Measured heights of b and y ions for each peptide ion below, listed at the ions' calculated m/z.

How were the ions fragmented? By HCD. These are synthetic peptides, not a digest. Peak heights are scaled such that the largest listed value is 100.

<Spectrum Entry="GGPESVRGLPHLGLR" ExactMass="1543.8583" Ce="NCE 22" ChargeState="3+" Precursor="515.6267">
<mzs>853.45 740.37 715.91 692.42 685.88 667.39 629.34 602.87 600.83 595.37 559.35 544.29 475.76 458.31 427.23 346.71 345.22 341.15 298.19 212.10 175.12 115.05</mzs>
<intensities>43 3 30 65 5 24 3 51 30 19 19 62 16 38 41 100 30 8 3 5 3 5</intensities>
<label>"b9+" "b8+" "y13++" "y6+" "b14++" "y12++" "b13++" "y11++" "b12++" "y5+" "y10++" "b11++" "b10++" "y4+" "b9++" "y6++" "y3+" "b4+" "y5++" "b3+" "y1+" "b2+"</label>
</Spectrum>

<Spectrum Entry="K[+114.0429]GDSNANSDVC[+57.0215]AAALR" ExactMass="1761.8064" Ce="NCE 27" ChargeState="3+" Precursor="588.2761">
<mzs>1102.48 1076.52 1003.41 962.47 888.38 875.44 801.35 760.41 687.31 667.28 661.35 631.76 616.27 551.74 502.21 501.31 444.69 430.28 415.19 401.18 380.71 359.24 344.16 331.18 308.64 300.17 288.20 175.12</mzs>
<intensities>6 4 22 14 3 18 10 27 28 1 100 1 15 3 14 43 7 27 3 5 7 12 2 13 1 2 5 5</intensities>
<label>"b10+" "y10+" "b9+" "y9+" "b8+" "y8+" "b7+" "y7+" "b6+" "b12++" "y6+" "b11++" "b5+" "b10++" "b9++" "y5+" "b8++" "y4+" "b3+" "b7++" "y7++" "y3+" "b6++" "y6++" "b5++" "b2+" "y2+" "y1+"</label>
</Spectrum>

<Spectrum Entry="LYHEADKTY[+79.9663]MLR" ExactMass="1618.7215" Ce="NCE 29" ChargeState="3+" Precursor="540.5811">
<mzs>1077.48 891.42 763.32 753.83 729.32 672.29 662.27 614.29 603.76 543.26 539.24 446.21 419.24 414.21 382.16 288.20 277.15 175.12</mzs>
<intensities>11 4 15 22 3 100 16 3 24 3 14 15 4 10 8 3 4 11</intensities>
<label>"y8+" "y6+" "y5+" "y11++" "b6+" "y10++" "y4+" "b5+" "y9++" "b4+" "y8++" "y6++" "y3+" "b3+" "y5++" "y2+" "b2+" "y1+"</label>
</Spectrum>

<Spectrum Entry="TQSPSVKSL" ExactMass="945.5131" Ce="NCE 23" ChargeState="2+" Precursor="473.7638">
<mzs>815.43 728.39 717.41 630.38 600.30 533.33 446.30 423.24 408.22 359.21 347.23 317.15 315.69 230.11 219.13 132.10</mzs>
<intensities>2 2 100 49 3 3 2 3 3 3 9 25 2 77 7 2</intensities>
<label>"b8+" "b7+" "y7+" "y6+" "b6+" "y5+" "y4+" "y8++" "b8++" "y7++" "y3+" "b3+" "y6++" "b2+" "y2+" "y1+"</label>
</Spectrum>

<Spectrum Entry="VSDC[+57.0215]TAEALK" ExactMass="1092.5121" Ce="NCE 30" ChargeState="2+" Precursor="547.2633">
<mzs>994.45 907.42 792.39 632.36 531.31 497.73 462.17 460.28 454.21 396.70 331.23 302.13 260.20 187.11 147.11</mzs>
<intensities>100 82 42 37 21 9 3 8 6 14 14 7 9 33 19</intensities>
<label>"y9+" "y8+" "y7+" "y6+" "y5+" "y9++" "b4+" "y4+" "y8++" "y7++" "y3+" "b3+" "y2+" "b2+" "y1+"</label>
</Spectrum>

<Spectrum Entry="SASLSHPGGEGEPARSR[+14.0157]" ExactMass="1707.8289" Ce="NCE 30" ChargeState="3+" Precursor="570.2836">
<mzs>1109.49 923.42 775.89 732.37 675.83 632.31 600.36 583.28 563.78 515.26 486.75 446.22 393.71 300.68 246.11 159.08</mzs>
<intensities>3 2 18 9 40 24 2 4 100 6 1 1 6 9 7 5</intensities>
<label>"b12+" "b10+" "y15++" "y14++" "y13++" "y12++" "y5+" "b6+" "y11++" "y10++" "y9++" "b5+" "y7++" "y5++" "b3+" "b2+"</label>
</Spectrum>

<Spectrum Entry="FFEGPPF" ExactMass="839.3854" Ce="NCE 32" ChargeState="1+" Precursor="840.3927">
<mzs>693.32 675.31 578.26 546.26 481.21 424.19 417.21 360.19 295.14 263.14 166.09</mzs>
<intensities>2 1 1 2 4 1 13 100 7 37 1</intensities>
<label>"y6+" "b6+" "b5+" "y5+" "b4+" "b3+" "y4+" "y3+" "b2+" "y2+" "y1+"</label>
</Spectrum>

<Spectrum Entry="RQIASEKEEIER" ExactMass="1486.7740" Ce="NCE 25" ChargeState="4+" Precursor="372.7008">
<mzs>932.47 803.43 675.33 546.29 545.77 536.28 510.25 469.29 466.74 417.25 402.22 398.25 340.50 304.16 285.17 278.66 199.63 175.12 143.09</mzs>
<intensities>2 16 34 26 35 3 100 6 9 10 24 65 2 12 75 1 2 34 1</intensities>
<label>"y7+" "y6+" "y5+" "y4+" "y9++" "b9++" "y8++" "b4+" "y7++" "y3+" "y6++" "b3+" "y8+++" "y2+" "b2+" "b5++" "b3++" "y1+" "b2++"</label>
</Spectrum>

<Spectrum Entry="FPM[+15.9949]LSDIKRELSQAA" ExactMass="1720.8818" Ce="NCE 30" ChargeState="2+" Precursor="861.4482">
<mzs>1477.77 1433.75 1346.71 1330.73 1217.65 1130.62 1015.59 902.51 816.92 787.91 781.41 774.41 739.39 717.38 707.31 673.86 665.87 617.32 592.28 505.25 489.27 392.16 376.18 289.15 245.13</mzs>
<intensities>12 4 8 28 56 24 32 28 52 100 40 36 28 16 12 12 8 4 8 16 4 28 8 8 24</intensities>
<label>"y13+" "b12+" "b11+" "y12+" "y11+" "y10+" "y9+" "y8+" "b14++" "y14++" "b13++" "y7+" "y13++" "b12++" "b6+" "b11++" "y12++" "b10++" "b5+" "b4+" "y5+" "b3+" "y4+" "y3+" "b2+"</label>
</Spectrum>

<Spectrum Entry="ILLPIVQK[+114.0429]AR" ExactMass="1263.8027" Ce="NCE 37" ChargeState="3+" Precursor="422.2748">
<mzs>925.56 828.51 715.42 616.35 550.40 488.29 463.28 437.31 340.26 246.16 227.18 175.12</mzs>
<intensities>24 40 100 74 1 31 11 10 7 16 48 17</intensities>
<label>"y7+" "y6+" "y5+" "y4+" "b5+" "y3+" "y7++" "b4+" "b3+" "y2+" "b2+" "y1+"</label>
</Spectrum>

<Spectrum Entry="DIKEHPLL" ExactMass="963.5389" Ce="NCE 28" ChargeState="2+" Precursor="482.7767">
<mzs>833.45 736.44 720.37 623.31 608.34 486.26 479.30 425.26 417.23 368.72 360.69 357.21 342.24 312.16 245.19 229.12 132.10</mzs>
<intensities>3 53 6 100 15 8 8 72 57 30 29 3 81 7 15 16 6</intensities>
<label>"b7+" "y6+" "b6+" "b5+" "y5+" "b4+" "y4+" "y7++" "b7++" "y6++" "b6++" "b3+" "y3+" "b5++" "y2+" "b2+" "y1+"</label>
</Spectrum>

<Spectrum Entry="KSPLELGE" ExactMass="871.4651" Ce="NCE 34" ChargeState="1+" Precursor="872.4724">
<mzs>744.38 725.42 668.40 657.35 560.29 555.31 447.21 426.27 318.17 313.19 216.13 205.08 148.06</mzs>
<intensities>13 7 28 100 4 26 13 13 11 3 9 19 5</intensities>
<label>"y7+" "b7+" "b6+" "y6+" "y5+" "b5+" "y4+" "b4+" "y3+" "b3+" "b2+" "y2+" "y1+"</label>
</Spectrum>

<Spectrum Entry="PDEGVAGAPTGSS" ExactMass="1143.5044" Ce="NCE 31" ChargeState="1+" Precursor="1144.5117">
<mzs>697.32 647.30 626.28 569.26 519.24 498.22 448.20 399.15 342.13 213.09</mzs>
<intensities>40 19 22 24 21 35 100 33 42 15</intensities>
<label>"b8+" "y8+" "b7+" "b6+" "y6+" "b5+" "y5+" "b4+" "b3+" "b2+"</label>
</Spectrum>

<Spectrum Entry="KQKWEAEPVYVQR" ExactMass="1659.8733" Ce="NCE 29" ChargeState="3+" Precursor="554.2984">
<mzs>1096.58 1090.55 961.51 900.46 890.47 771.41 766.90 761.43 702.87 700.38 664.38 571.34 565.31 548.79 499.26 450.73 402.25 386.21 385.26 381.22 350.69 303.18 283.16 257.16 175.12</mzs>
<intensities>2 1 3 24 5 7 2 79 3 5 22 2 87 11 24 28 21 7 4 100 3 10 4 4 8</intensities>
<label>"b9+" "y9+" "y8+" "b7+" "y7+" "b6+" "y12++" "y6+" "y11++" "b5+" "y5+" "b4+" "y4+" "b9++" "b8++" "b7++" "y3+" "b6++" "b3+" "y6++" "b5++" "y2+" "y4++" "b2+" "y1+"</label>
</Spectrum>